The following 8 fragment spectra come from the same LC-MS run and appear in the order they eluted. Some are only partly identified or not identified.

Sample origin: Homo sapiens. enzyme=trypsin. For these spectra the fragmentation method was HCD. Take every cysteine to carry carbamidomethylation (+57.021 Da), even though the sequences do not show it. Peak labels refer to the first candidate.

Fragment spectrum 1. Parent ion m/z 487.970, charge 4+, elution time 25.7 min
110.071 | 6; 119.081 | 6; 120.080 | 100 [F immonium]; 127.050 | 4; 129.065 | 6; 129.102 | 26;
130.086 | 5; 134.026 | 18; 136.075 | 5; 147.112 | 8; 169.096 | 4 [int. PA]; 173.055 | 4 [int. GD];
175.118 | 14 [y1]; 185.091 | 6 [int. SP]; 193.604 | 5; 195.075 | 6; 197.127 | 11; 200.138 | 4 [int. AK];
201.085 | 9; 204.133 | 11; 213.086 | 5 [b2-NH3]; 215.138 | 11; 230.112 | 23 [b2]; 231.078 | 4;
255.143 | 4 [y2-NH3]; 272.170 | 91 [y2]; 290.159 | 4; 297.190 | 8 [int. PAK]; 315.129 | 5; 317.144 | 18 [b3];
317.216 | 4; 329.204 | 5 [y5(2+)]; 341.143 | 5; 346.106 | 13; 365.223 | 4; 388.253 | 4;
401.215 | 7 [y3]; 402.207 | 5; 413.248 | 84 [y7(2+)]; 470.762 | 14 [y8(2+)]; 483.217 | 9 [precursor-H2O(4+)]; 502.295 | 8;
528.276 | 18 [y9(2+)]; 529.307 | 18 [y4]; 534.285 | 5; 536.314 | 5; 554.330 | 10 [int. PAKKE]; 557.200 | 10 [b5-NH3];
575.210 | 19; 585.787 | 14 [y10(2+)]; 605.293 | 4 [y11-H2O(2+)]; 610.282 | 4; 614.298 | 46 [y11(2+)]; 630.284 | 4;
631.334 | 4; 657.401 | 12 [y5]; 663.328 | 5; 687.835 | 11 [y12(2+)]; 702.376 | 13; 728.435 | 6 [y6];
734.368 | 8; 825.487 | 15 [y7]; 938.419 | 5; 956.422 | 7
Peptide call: TQSPCFGDDDPAKKEPR picked at isotope +1
ID confidence: weak, 60%
Alternatives: TQ(+0.98)SPCFGDDDPAKKEPR [very weak, 30%]
Either deamidation, or the instrument picked a heavier isotope.
Organism: Homo sapiens; Neutral mass: 1947.851 Da (M+1 peak)

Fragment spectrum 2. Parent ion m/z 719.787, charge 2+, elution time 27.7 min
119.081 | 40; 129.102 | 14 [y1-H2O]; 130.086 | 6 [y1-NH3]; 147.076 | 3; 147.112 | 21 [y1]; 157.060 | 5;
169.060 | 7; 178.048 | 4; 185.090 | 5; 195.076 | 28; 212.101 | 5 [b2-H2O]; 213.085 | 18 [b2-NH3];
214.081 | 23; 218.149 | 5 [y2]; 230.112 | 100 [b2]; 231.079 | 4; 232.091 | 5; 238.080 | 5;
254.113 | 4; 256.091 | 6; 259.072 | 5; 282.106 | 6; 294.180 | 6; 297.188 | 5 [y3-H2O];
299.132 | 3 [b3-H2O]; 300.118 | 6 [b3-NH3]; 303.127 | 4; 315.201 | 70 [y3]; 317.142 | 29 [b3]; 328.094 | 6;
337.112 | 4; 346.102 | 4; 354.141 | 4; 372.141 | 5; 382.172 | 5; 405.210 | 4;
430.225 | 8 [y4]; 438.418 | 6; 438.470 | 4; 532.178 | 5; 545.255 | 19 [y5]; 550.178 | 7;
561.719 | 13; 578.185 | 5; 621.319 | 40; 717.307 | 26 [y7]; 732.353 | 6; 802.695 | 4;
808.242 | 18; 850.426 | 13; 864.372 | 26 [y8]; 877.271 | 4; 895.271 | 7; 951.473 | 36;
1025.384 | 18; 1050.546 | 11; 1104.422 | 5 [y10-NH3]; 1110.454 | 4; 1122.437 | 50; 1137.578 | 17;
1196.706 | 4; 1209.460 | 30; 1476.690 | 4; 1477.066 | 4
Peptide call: TQSPCFGDDDPAK picked at isotope +1
ID confidence: strong, 90%
Explained intensity: 42%; Organism: Homo sapiens; Neutral mass: 1437.559 Da (M+1 peak)

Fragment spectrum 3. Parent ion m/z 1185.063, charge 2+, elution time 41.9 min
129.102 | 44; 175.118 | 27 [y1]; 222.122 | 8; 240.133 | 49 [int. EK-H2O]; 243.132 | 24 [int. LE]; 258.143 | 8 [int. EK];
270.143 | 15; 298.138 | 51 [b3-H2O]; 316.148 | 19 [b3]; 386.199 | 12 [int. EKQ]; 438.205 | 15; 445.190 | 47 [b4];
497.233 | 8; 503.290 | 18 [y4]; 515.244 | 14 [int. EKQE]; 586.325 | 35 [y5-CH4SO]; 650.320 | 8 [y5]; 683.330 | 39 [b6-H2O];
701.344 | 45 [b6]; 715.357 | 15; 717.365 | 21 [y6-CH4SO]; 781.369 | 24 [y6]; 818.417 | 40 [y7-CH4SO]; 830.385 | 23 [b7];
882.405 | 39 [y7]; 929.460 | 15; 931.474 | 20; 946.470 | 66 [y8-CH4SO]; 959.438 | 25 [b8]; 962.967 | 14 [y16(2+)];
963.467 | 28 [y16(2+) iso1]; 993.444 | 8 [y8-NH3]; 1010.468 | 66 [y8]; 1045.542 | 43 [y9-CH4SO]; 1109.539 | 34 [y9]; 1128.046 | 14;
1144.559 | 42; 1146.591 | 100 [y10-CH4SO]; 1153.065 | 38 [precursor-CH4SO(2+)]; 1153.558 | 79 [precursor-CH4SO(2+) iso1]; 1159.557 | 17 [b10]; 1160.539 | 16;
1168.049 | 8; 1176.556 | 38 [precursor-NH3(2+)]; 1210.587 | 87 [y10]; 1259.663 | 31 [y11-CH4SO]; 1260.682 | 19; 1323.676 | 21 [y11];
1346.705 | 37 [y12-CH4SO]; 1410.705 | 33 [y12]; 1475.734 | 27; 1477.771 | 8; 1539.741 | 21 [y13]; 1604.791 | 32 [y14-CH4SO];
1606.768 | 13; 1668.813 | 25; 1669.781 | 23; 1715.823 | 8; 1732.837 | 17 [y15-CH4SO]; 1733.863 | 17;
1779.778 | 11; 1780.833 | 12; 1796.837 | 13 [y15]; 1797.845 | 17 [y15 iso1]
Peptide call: DSLEKQEESITVQTMM(+15.99)NTLR
ID confidence: strong, 85%
Alternatives: DSLEKQEESITVQTM(+15.99)MNTLR [very weak, 10%]
Localization is not certain.
Explained intensity: 79%; Organism: Homo sapiens; Neutral mass: 2368.111 Da

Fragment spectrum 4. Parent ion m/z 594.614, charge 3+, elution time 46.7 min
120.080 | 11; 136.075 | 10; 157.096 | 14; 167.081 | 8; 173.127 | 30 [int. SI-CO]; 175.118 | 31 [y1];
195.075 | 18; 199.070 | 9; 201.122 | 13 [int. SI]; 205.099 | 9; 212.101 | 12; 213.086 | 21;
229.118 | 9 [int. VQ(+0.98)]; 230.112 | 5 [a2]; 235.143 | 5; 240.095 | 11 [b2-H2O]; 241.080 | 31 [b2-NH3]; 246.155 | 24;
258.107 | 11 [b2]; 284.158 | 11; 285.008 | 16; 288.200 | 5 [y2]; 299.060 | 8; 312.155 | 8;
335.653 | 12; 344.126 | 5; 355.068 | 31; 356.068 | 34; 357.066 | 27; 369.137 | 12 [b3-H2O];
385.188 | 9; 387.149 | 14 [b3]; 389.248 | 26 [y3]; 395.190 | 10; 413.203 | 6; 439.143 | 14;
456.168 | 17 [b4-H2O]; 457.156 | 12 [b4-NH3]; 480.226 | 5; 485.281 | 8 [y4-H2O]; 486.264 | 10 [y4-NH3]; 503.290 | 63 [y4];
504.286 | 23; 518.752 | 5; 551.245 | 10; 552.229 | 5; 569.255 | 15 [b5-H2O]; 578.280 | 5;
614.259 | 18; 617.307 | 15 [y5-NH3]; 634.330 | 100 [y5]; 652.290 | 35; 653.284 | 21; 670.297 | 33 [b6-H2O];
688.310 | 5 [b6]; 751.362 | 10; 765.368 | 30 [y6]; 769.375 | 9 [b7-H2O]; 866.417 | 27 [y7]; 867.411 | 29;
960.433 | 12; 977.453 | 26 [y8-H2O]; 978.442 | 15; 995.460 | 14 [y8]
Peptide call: QEESITVQ(+0.98)TMMNTLR
ID confidence: very strong, 99%
Explained intensity: 53%; Organism: Homo sapiens; Neutral mass: 1780.820 Da

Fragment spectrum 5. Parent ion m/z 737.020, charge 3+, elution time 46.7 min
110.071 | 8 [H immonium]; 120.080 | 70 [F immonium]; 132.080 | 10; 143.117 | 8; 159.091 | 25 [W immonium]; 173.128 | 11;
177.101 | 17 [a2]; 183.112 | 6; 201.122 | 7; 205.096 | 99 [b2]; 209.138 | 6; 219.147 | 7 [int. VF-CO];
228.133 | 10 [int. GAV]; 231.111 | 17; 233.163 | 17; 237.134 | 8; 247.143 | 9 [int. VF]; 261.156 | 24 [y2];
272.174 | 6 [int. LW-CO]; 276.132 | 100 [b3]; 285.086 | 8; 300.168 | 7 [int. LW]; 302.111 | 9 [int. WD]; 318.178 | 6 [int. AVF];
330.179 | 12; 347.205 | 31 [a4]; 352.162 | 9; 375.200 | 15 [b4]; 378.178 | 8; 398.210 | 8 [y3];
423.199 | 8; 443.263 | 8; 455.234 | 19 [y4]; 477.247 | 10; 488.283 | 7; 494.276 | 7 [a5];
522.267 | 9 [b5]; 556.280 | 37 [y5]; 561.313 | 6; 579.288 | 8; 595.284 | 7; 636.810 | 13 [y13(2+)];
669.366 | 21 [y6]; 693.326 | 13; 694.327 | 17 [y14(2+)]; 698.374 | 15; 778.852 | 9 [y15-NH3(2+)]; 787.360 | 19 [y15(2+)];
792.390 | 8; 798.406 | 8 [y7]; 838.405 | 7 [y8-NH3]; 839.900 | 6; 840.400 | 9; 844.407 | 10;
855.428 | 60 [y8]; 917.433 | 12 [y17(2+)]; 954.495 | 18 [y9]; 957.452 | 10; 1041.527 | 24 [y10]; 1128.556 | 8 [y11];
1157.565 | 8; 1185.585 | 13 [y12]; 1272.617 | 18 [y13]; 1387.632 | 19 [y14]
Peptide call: FGAVFLWDSGSSVGEITGHNK picked at isotope +1
ID confidence: strong, 90%
Explained intensity: 75%; Organism: Homo sapiens; Neutral mass: 2208.038 Da (M+1 peak)

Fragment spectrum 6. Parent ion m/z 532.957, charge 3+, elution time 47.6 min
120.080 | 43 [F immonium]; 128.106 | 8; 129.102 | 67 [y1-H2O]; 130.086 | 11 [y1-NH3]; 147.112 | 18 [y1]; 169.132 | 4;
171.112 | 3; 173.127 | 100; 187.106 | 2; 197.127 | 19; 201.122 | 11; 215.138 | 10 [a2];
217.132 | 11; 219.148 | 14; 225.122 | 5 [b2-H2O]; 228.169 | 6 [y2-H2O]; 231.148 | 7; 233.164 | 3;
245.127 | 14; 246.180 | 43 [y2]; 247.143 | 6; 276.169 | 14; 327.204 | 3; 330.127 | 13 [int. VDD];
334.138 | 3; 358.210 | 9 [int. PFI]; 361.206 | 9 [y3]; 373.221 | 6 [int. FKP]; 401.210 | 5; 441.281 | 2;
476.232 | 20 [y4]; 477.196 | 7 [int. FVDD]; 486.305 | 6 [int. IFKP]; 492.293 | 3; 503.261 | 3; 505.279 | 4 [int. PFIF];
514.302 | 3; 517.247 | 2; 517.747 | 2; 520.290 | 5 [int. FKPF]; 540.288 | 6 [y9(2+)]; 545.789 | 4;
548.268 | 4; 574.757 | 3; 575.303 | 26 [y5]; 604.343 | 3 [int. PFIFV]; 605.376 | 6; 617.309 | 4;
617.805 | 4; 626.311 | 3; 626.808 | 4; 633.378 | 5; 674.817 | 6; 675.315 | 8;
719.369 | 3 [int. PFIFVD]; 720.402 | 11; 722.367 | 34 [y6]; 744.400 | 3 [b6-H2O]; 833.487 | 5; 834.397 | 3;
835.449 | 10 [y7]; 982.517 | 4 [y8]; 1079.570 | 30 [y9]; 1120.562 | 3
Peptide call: (+42.01)-SIFKPFIFVDDVK
ID confidence: very strong, 99%
Explained intensity: 56%; Organism: Homo sapiens; Neutral mass: 1595.849 Da

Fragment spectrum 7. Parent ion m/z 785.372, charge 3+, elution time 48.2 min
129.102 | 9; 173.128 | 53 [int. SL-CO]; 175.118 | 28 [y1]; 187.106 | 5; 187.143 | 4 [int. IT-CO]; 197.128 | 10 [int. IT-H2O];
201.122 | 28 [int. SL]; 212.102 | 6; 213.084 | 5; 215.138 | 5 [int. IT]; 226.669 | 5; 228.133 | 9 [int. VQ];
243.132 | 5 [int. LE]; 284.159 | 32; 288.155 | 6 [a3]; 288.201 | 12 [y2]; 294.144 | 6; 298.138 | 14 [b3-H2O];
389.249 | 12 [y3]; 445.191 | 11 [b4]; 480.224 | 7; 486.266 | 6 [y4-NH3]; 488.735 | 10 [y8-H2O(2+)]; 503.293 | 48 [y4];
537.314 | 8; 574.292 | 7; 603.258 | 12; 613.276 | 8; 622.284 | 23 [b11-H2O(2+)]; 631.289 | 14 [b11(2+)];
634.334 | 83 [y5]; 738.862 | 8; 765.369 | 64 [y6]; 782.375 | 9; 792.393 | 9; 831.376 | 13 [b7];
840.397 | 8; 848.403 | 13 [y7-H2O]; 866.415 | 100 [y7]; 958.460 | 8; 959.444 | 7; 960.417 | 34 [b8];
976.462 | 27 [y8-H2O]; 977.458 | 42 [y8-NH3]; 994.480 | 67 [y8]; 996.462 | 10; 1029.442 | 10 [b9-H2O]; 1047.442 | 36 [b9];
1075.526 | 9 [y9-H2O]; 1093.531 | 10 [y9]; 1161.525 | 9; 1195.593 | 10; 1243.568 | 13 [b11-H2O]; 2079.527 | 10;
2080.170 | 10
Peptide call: DSLEKQ(+0.98)EESITVQTMMNTLR
ID confidence: very strong, 99%
Explained intensity: 80%; Organism: Homo sapiens; Neutral mass: 2353.094 Da

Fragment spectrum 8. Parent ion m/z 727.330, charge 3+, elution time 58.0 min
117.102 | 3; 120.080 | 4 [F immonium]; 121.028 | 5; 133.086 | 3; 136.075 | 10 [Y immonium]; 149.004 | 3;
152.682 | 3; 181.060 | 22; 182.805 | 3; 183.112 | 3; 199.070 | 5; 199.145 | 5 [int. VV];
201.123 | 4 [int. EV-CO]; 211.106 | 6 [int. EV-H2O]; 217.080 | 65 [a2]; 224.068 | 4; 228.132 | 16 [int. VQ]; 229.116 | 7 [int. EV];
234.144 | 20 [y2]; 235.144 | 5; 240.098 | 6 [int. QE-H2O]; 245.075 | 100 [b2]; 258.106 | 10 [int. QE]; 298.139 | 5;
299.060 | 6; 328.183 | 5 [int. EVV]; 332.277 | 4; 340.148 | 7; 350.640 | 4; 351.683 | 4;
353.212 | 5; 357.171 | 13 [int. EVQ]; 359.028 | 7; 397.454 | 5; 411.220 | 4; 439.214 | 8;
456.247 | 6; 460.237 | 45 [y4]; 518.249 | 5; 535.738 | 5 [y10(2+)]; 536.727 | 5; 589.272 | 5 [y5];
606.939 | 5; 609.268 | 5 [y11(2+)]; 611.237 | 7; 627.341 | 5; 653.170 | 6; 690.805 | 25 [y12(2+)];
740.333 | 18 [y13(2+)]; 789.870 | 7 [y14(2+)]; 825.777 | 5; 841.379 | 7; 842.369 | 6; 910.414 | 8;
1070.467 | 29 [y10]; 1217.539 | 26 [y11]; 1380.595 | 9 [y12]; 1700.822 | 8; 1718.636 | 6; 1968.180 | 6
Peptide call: DEVQEVVYFSAADHEPESK picked at isotope +1
ID confidence: strong, 90%
Explained intensity: 69%; Organism: Homo sapiens; Neutral mass: 2178.968 Da (M+1 peak)